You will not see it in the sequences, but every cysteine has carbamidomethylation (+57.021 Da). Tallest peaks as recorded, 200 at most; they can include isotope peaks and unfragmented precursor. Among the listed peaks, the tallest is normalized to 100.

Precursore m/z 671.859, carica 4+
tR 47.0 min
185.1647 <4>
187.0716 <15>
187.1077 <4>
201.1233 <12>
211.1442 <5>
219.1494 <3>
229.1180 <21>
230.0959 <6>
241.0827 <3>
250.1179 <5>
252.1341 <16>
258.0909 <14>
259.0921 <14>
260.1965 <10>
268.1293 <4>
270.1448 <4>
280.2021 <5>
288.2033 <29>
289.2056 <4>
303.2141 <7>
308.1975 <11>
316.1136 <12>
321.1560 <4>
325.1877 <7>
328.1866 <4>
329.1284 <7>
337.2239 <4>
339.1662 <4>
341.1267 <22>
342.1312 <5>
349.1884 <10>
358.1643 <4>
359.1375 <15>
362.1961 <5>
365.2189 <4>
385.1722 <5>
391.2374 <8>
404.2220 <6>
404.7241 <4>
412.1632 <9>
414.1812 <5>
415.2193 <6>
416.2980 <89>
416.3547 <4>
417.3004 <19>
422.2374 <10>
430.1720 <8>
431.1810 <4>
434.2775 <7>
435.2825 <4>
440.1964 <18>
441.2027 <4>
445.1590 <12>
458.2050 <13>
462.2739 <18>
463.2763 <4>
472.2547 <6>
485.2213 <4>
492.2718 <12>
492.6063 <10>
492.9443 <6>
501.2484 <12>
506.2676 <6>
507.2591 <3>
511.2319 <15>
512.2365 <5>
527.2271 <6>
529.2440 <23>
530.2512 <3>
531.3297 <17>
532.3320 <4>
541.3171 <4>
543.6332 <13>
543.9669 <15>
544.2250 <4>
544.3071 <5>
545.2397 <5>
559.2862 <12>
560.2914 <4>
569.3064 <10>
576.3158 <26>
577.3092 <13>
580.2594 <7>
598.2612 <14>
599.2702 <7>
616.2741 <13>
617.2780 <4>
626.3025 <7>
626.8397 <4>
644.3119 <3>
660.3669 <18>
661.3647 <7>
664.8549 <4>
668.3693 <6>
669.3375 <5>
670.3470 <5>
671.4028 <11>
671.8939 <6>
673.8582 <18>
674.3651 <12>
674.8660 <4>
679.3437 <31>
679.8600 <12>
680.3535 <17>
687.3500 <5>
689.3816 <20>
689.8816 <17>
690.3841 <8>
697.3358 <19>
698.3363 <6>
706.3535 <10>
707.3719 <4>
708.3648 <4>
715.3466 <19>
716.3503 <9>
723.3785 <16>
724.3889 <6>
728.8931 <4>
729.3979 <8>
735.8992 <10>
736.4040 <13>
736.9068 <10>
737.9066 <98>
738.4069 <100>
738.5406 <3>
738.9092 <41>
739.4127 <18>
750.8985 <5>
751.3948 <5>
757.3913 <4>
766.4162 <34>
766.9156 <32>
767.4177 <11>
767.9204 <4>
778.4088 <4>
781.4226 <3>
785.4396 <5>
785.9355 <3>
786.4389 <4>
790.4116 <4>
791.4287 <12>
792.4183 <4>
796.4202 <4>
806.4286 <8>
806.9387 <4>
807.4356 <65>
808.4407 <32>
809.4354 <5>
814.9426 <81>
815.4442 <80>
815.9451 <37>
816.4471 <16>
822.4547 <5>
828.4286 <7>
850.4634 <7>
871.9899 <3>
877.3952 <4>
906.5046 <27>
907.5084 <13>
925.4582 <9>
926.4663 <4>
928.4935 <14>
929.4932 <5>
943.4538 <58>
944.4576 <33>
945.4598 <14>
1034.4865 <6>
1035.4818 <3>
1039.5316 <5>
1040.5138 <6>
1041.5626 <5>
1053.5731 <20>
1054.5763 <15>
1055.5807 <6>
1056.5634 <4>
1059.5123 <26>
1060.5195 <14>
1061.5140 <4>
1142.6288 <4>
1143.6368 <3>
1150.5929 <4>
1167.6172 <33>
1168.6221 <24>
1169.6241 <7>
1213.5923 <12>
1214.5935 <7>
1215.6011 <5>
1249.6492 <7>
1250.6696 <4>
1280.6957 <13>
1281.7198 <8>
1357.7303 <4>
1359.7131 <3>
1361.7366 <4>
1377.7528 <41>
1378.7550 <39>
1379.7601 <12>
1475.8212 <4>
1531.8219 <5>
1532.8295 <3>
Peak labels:
- 187.1077: internal-VS
- 201.1233: internal-TV
- 211.1442: internal-IP
- 229.1180: internal-LD
- 230.0959: internal-PC-CO
- 252.1341: internal-PGP
- 258.0909: internal-PC
- 303.2141: y2
- 308.1975: internal-PPI
- 325.1877: internal-PIN
- 328.1866: internal-VLD
- 329.1284: b3
- 341.1267: internal-PCT-H2O
- 342.1312: internal-PCT-H2O iso1
- 349.1884: internal-PGPP
- 359.1375: internal-PCT
- 365.2189: internal-IPGP
- 404.2220: y6^2
- 404.7241: y6^2 iso1
- 412.1632: b4-H2O
- 415.2193: internal-SVLD
- 416.2980: y3
- 417.3004: y3 iso1
- 422.2374: internal-PPIN
- 430.1720: b4
- 458.2050: internal-PCTV
- 462.2739: internal-PGPPI
- 463.2763: internal-PGPPI iso1
- 472.2547: internal-PINF
- 492.2718: y12^3
- 492.6063: y12^3 iso1
- 492.9443: y12^3 iso2
- 501.2484: a5
- 511.2319: b5-H2O
- 512.2365: b5-H2O iso1
- 529.2440: b5
- 530.2512: b5 iso1
- 531.3297: y4
- 532.3320: y4 iso1
- 543.6332: y14^3
- 543.9669: y14^3 iso1
- 545.2397: internal-PCTVS
- 569.3064: internal-PPINF
- 576.3158: internal-PGPPIN
- 598.2612: b6-H2O
- 599.2702: b6-H2O iso1
- 616.2741: b6
- 617.2780: b6 iso1
- 644.3119: internal-PCTVSV
- 660.3669: y5
- 661.3647: y5 iso1
- 687.3500: a7
- 689.3816: y11^2
- 689.8816: y11^2 iso1
- 690.3841: y11^2 iso2
- 697.3358: b7-H2O
- 698.3363: b7-H2O iso1
- 715.3466: b7
- 716.3503: b7 iso1
- 729.3979: y12-NH3^2
- 737.9066: y12^2
- 738.4069: y12^2 iso1
- 738.9092: y12^2 iso2
- 739.4127: y12^2 iso3
- 766.4162: y13^2
- 766.9156: y13^2 iso1
- 767.4177: y13^2 iso2
- 767.9204: y13^2 iso3
- 790.4116: y6-NH3
- 806.4286: y14-NH3^2
- 807.4356: y6
- 808.4407: y6 iso1
- 814.9426: y14^2
- 815.4442: y14^2 iso1
- 815.9451: y14^2 iso2
- 816.4471: y14^2 iso3
- 828.4286: b8
- 906.5046: y7
- 907.5084: y7 iso1
- 943.4538: b9
- 944.4576: b9 iso1
- 945.4598: b9 iso2
- 1053.5731: y8
- 1054.5763: y8 iso1
- 1055.5807: y8 iso2
- 1150.5929: y9-NH3
- 1167.6172: y9
- 1168.6221: y9 iso1
- 1169.6241: y9 iso2
- 1249.6492: y22-H2O^2
- 1280.6957: y10
- 1377.7528: y11
- 1378.7550: y11 iso1
- 1379.7601: y11 iso2
- 1531.8219: y13
- 1532.8295: y13 iso1
Candidate: APCTVSVLDIPGPPINFVFEDIRK, probability 99%
Molecular formula: C123H194N30O35S; Calculated mass: 2683.4044 Da; Backbone bonds with an ion: 20 of 23; Observed mass: 2683.407 Da; Order not fixed by the main ion series: A1-C3, R23-K24

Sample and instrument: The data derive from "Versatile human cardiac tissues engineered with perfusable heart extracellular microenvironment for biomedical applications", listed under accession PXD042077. Sampled organism(s): Sus scrofa domesticus. Sample details: material: decellularized heart extracellular matrix hydrogel. Protease used: trypsin. Note that the data were acquired on Q Exactive HF with HCD fragmentation.